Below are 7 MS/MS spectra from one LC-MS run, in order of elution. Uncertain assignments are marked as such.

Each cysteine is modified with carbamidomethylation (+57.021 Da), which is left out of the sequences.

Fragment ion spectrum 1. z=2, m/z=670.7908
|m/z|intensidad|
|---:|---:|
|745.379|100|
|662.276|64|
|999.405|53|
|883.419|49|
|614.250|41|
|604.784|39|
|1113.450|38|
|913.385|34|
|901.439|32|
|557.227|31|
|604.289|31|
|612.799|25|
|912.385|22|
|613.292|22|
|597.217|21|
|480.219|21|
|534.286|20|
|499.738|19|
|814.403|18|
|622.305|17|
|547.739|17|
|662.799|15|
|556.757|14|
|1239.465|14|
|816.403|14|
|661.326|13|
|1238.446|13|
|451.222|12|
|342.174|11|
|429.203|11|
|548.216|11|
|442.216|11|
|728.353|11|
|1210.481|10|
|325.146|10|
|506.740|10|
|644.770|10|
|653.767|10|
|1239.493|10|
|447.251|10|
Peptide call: LNNSS[+79.9663]PNSSGGVK (confidence 99%)
From protein: RNA polymerase II elongation factor ELL2 (ELL2, O00472)
Measured neutral mass: 1339.567 Da
Assigned peaks:
b3-NH3: 325.146
b3: 342.174
b4: 429.203
y5: 447.251
y10-H3PO4++: 451.222
y6: 534.286
y11-H2O++: 548.216
y11++: 557.227
y12++: 614.250
parent-NH3++: 662.276
y8-NH3: 728.353
y8: 745.379
y9-H3PO4: 814.403
y10-H3PO4: 901.439
y9: 912.385
y10: 999.405
y11: 1113.450

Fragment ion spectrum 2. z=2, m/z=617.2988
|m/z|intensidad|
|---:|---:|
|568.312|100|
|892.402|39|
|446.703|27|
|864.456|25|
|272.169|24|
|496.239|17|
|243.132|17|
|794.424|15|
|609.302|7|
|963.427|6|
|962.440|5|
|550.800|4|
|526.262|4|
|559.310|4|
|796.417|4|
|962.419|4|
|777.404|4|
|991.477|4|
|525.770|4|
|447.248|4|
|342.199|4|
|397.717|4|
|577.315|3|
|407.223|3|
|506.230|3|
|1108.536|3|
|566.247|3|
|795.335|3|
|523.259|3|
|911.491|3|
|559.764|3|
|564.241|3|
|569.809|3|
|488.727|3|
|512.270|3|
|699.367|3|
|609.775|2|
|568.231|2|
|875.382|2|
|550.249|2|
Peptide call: LEVPAERS[+79.9663]PR (confidence 90%)
From protein: Isoform 2 of Ras GTPase-activating protein nGAP (RASAL2, Q9UJF2-2)
Measured neutral mass: 1232.583 Da
Assigned peaks:
b2: 243.132
y2: 272.169
b3: 342.199
y7-H3PO4++: 397.717
y7++: 446.703
y8-H3PO4++: 447.248
y8++: 496.239
parent-H3PO4++: 568.312
y7-H3PO4: 794.424
y6: 795.335
b8-H3PO4: 864.456
y7-NH3: 875.382
y7: 892.402
b8: 962.440
y8: 991.477

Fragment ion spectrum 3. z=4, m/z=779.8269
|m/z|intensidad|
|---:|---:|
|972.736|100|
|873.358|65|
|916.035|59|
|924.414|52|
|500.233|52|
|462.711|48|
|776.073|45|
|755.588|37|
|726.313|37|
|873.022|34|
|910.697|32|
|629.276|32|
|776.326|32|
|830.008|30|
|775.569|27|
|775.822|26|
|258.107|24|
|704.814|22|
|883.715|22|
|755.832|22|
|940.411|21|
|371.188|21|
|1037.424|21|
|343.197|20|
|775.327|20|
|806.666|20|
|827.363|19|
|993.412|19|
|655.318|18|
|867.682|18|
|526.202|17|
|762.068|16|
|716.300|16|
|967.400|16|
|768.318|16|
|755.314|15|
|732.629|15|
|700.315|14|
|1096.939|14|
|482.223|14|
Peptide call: AEGLEEADTGASGCHSHPEEQPTSIS[+79.9663]PSR (confidence 80%); AEGLEEADTGASGCHSHPEEQPTSISPS[+79.9663]R (confidence 10%)
Localization is not certain.
From protein: Melanophilin (MLPH, Q9BV36)
Measured neutral mass: 3115.278 Da
Assigned peaks (top candidate):
b3: 258.107
a4: 343.197
b4: 371.188
y8++: 462.711
b5-H2O: 482.223
b5: 500.233
y4: 526.202
b6: 629.276
y12-H3PO4++: 655.318
b7: 700.315
y6: 726.313
y28++++: 762.068
parent-H2O++++: 775.327
parent-NH3++++: 775.569
parent-NH3++++ isotope: 775.822
parent-NH3++++ 2nd isotope: 776.073
parent-NH3++++ 3rd isotope: 776.326
y7: 827.363
y23+++: 830.008
y24+++: 873.022
y24+++ isotope: 873.358
y25+++: 916.035
y8: 924.414
y27+++: 972.736
y17++: 993.412
b21++: 1096.939

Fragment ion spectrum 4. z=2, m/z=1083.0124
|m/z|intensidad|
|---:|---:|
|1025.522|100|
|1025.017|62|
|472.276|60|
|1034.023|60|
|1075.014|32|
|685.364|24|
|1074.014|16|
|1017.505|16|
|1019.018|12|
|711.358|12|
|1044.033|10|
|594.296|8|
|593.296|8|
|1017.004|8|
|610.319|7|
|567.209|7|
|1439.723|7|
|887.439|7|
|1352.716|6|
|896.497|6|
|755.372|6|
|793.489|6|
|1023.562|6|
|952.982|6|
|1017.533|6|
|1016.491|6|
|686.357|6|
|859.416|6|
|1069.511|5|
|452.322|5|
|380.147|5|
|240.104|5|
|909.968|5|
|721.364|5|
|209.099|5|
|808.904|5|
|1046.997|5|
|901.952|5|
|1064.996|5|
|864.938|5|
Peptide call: GSSPSIRPIQGSQGSSS[+79.9663]PVEK (confidence 75%); GSSPSIRPIQGSQGSS[+79.9663]SPVEK (confidence 10%)
Localization is not certain.
From protein: Ubiquitin carboxyl-terminal hydrolase BAP1 (BAP1, Q92560)
Measured neutral mass: 2164.010 Da
Assigned peaks (top candidate):
y4: 472.276
b7: 685.364
b15-H2O++: 711.358
b16-NH3++: 755.372
b10: 1023.562
parent-H3PO4++: 1034.023
parent-H2O++: 1074.014
b14: 1352.716
b15: 1439.723

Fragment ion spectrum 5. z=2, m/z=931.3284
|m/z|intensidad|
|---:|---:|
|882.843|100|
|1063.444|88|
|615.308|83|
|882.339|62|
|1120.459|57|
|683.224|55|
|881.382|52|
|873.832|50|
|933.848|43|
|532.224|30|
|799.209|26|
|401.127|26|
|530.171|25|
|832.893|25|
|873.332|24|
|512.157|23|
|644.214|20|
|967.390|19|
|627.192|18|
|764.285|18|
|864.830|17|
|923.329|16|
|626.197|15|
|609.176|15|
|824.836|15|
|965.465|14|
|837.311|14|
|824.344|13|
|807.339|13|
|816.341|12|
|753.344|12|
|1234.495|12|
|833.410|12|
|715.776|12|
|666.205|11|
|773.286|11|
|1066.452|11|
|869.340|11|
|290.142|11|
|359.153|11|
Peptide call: S[+79.9663]SDEENGPPSS[+79.9663]PDLDR (confidence 50%); SS[+79.9663]DEENGPPSS[+79.9663]PDLDR (confidence 25%); S[+79.9663]SDEENGPPS[+79.9663]SPDLDR (confidence 10%)
Localization is not certain.
From protein: Proline-rich AKT1 substrate 1 (AKT1S1, Q96B36)
Measured neutral mass: 1860.642 Da
Assigned peaks (top candidate):
y2: 290.142
b4-H3PO4: 401.127
b5-H3PO4: 530.171
y9++: 532.224
y5: 615.308
b6-H3PO4: 644.214
y6-H2O: 764.285
b7: 799.209
y7: 869.340
parent-H3PO4++: 882.339
parent-H3PO4++ isotope: 882.843
y9-H3PO4: 965.465
y9: 1063.444
y10: 1120.459
y11: 1234.495

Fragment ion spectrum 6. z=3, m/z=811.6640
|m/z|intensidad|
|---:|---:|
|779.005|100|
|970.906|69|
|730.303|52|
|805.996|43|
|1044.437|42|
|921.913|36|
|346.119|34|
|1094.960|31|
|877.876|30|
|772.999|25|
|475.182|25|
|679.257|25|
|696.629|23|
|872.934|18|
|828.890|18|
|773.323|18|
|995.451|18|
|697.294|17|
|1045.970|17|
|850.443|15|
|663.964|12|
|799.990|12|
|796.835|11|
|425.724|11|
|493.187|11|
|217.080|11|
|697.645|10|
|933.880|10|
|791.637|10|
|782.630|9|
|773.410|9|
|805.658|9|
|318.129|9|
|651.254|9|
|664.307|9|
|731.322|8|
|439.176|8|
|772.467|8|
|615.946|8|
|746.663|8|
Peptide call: DETFGEYS[+79.9663]DSDEKPLKGS[+79.9663]LR (confidence 30%); DETFGEYSDS[+79.9663]DEKPLKGS[+79.9663]LR (confidence 30%); DETFGEY[+79.9663]SDSDEKPLKGS[+79.9663]LR (confidence 20%)
Localization is not certain.
From protein: Neural cell adhesion molecule L1-like protein (CHL1, O00533)
Measured neutral mass: 2431.970 Da
Assigned peaks (top candidate):
a2: 217.080
a3: 318.129
b3: 346.119
y7++: 425.724
b4-H2O: 475.182
b4: 493.187
b6: 679.257
y17+++: 696.629
y19+++: 773.323
parent-H3PO4+++: 779.005
parent-H2O+++: 805.658
parent-NH3+++: 805.996
y14-H3PO4++: 828.890
y7: 850.443
y14++: 877.876
y16-H3PO4++: 921.913
y15-NH3++: 933.880
y16++: 970.906
y17-H3PO4++: 995.451
y17++: 1044.437
y18-H3PO4++: 1045.970
y18++: 1094.960

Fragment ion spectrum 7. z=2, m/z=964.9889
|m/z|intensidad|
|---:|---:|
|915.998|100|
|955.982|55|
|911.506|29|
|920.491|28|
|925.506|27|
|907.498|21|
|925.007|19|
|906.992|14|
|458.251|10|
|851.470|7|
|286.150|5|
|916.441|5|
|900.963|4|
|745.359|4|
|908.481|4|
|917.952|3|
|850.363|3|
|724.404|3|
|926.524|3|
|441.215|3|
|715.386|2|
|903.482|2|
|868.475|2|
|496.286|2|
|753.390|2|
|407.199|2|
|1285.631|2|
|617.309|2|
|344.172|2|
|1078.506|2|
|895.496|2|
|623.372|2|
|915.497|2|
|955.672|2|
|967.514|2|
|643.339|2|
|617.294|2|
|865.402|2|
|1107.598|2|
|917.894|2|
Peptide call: ERPLQQVS[+79.9663]PVASVPWR (confidence 90%)
From protein: Uncharacterized protein KIAA1671 (KIAA1671, Q9BY89)
Measured neutral mass: 1927.963 Da
Assigned peaks:
b2: 286.150
y2-NH3: 344.172
y3: 458.251
b4: 496.286
y6: 715.386
b7: 851.470
y8: 911.506
parent-H3PO4++: 915.998
b8-H3PO4: 920.491
parent-H2O++: 955.982
y9: 1078.506
b11: 1285.631

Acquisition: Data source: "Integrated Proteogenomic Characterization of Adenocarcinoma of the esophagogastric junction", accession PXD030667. The analysed material came from Homo sapiens. For digestion, trypsin was used. What were the spectra measured on? autoflex.